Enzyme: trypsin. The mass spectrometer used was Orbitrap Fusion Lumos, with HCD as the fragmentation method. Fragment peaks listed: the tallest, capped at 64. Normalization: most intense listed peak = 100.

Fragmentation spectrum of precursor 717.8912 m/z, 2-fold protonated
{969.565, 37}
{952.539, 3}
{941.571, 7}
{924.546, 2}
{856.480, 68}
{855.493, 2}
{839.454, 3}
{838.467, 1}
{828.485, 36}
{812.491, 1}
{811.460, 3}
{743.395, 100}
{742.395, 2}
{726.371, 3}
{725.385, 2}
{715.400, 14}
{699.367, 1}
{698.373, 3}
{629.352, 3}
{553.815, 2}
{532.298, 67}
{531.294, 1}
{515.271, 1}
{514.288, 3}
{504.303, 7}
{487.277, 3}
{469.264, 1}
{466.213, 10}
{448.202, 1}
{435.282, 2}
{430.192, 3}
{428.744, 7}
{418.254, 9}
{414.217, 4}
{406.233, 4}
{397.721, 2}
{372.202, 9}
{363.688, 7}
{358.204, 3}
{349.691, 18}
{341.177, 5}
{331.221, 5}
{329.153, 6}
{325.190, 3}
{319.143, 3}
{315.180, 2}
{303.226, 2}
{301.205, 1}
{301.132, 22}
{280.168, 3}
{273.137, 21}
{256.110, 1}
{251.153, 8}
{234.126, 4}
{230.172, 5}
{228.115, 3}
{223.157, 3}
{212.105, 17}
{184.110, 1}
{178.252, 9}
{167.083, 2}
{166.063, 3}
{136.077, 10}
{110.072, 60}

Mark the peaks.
{"329.153": "y2", "466.213": "y3", "331.221": "b1", "418.254": "b2", "532.298": "b3", "629.352": "b4", "743.395": "b5", "856.480": "b6", "969.565": "b7", "553.815": "b8(2+)", "448.202": "y3-H2O", "514.288": "b3-H2O", "515.271": "b3-NH3", "725.385": "b5-H2O", "726.371": "b5-NH3", "838.467": "b6-H2O", "839.454": "b6-NH3", "952.539": "b7-NH3", "303.226": "a1", "504.303": "a3", "715.400": "a5", "828.485": "a6", "941.571": "a7", "184.110": "internal NP-CO", "212.105": "internal NP", "223.157": "internal IH-CO", "251.153": "internal IH", "273.137": "internal HY-CO", "301.132": "internal HY", "325.190": "internal PNI", "414.217": "internal IHY", "110.072": "imm. H", "136.077": "imm. Y", "230.172": "tag ion"}

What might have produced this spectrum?
[+229.1629]-TSNPNIIHYF
Confidence: 99%
Alternative assignments: none found

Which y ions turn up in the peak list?
y2 and y3.

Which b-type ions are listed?
b1, b2, b3, b4, b5, b6, b7 and b8.

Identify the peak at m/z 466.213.
It is y3 at m/z 466.213: the last 3 residues (HYF), charge 1+.